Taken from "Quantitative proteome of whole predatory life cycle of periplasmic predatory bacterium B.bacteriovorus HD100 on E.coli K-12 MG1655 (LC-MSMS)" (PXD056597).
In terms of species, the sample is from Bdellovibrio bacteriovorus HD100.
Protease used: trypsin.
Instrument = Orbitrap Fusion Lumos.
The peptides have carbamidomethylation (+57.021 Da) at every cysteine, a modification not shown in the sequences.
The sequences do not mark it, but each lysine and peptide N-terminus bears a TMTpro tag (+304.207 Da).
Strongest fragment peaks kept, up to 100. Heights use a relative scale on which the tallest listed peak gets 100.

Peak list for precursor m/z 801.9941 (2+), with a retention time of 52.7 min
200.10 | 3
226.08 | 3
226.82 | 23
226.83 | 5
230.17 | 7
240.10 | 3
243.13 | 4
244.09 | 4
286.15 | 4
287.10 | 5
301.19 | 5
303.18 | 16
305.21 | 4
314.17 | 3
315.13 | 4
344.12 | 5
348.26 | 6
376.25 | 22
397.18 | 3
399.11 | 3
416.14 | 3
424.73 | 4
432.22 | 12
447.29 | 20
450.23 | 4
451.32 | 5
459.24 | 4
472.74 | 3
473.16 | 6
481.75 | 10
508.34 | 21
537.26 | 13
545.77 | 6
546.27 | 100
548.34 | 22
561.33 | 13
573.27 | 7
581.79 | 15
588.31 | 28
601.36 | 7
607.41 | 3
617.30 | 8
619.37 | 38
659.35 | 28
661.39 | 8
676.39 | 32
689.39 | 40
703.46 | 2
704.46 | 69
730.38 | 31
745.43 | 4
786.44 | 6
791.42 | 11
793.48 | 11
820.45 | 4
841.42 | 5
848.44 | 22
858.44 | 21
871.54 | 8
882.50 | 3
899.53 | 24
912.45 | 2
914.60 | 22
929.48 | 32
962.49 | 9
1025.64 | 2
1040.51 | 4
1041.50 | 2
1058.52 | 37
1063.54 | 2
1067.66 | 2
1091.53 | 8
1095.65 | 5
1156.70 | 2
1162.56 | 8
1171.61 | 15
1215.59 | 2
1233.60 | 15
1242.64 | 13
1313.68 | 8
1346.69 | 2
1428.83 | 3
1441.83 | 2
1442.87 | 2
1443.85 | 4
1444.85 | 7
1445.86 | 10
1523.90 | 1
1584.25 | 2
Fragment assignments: 451.32 [y1 +K] | 508.34 [y2 +G] | 607.41 [y3 +V] | 704.46 [y4 +P] | 914.60 [y6 +PI] | 1156.70 [y8 +NQ] | 376.25 [b1 +A] | 447.29 [b2 +A] | 561.33 [b3 +N] | 689.39 [b4 +Q] | 786.44 [b5 +P] | 899.53 [b6 +I] | 1095.65 [b8 +PV] | 1025.64 [y7-NH3] | 882.50 [b6-NH3] | 348.26 [a1] | 661.39 [a4] | 871.54 [a6] | 1067.66 [a8] | 793.48 [p-NH3++] | 305.21 [cleaved tag]
Suggested sequence: AANQPIPVGK
Confidence in the match: 0.99
PTMs: only the fixed ones
Formula: C60[13C]14H125N15[15N]4O19
Calculated mass: 1601.9750 Da
Precursor error: -0.9 ppm
Intensity explained: 29%
Bonds covered: 9 of 9
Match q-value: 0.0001
Source protein: TonB C-terminal domain-containing protein (Bd2790, Q6MJI7)
Neutral mass: 1601.974 Da